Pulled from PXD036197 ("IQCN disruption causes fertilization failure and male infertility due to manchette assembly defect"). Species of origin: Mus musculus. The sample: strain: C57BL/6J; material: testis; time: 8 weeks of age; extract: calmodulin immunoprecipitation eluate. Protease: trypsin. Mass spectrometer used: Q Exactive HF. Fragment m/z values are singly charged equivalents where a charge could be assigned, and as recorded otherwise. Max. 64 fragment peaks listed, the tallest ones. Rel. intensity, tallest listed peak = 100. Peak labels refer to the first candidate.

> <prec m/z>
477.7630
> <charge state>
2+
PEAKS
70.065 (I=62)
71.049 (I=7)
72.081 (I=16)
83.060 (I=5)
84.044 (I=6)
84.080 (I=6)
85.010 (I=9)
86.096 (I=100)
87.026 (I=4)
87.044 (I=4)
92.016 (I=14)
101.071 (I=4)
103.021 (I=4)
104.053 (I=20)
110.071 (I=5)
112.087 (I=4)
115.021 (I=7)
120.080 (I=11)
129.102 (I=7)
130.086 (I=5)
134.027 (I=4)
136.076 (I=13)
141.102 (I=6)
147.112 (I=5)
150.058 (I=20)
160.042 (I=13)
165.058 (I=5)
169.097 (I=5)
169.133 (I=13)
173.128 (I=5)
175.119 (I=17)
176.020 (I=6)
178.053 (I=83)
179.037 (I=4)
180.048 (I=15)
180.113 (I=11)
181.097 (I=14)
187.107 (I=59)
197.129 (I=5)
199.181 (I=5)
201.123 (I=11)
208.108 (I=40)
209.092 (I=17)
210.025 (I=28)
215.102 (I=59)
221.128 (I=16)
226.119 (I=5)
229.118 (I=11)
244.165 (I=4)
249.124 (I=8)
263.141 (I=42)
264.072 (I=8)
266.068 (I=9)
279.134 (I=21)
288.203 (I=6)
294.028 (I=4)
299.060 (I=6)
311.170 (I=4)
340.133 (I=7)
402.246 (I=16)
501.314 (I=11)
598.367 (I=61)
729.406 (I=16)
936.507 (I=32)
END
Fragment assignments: 175.119 y1 +R; 288.203 y2 +I; 402.246 y3 +N; 501.314 y4 +V; 598.367 y5 +P; 729.406 y6 +M; 226.119 b2 +QP; 208.108 b2-H2O; 209.092 b2-NH3; 340.133 b3-NH3; 101.071 a1; 311.170 PVN internal; 70.065 imm. P; 72.081 imm. V; 84.044 imm. Q-NH3; 86.096 imm. L/I; 104.053 imm. M; 112.087 imm. R-NH3
Possible sequences: {"QPMPVNIR": "99%"}
Mods: none | Error: -0.2 ppm | Bonds covered: 6 of 7 | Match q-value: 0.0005 | Order not shown by the fragments: Q1-P2